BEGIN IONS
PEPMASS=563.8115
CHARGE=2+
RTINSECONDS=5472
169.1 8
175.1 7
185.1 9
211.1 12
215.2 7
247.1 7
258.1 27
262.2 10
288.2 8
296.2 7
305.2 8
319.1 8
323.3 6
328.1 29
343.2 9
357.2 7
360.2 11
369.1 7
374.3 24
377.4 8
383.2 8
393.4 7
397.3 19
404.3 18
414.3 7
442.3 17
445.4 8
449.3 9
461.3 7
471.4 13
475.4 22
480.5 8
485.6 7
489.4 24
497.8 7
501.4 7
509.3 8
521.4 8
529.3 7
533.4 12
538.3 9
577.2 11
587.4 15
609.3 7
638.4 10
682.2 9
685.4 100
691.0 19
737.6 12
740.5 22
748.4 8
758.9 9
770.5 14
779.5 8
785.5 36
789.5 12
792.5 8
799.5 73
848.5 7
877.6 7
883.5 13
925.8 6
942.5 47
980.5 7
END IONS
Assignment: ALE(me)NPVNLDK
Reliability: 0.90
Modified residues: methylation on E3; Formula: C49H83N13O17; Calculated monoisotopic mass: 1125.6030 Da; Share of listed intensity explained: 40%; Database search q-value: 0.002; Observed mass: 1125.608 Da; Stretches of unproven order: A1-L2, P5-V6, N7-L8
Annotated peaks:
y2: 262.2
y4: 489.4
y6: 685.4
y6(2+): 343.2
y7: 799.5
y8: 942.5
b2: 185.1
b3: 328.1
b4: 442.3
b6: 638.4
b9: 980.5
y3-18: 357.2
b5-18: 521.4
b8-17: 848.5
a4: 414.3

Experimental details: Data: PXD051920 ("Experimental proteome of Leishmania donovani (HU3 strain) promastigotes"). Organism of origin: Leishmania donovani. Sample conditions: strain: HU3; material: promastigote cells; time: mid-logarithmic growth phase; medium: RPMI with 10% fetal bovine serum and hemin. The protein sample was treated with trypsin for digestion. Data acquired on LTQ Orbitrap Velos. Low-resolution MS/MS; allow 0.5 m/z on fragment masses.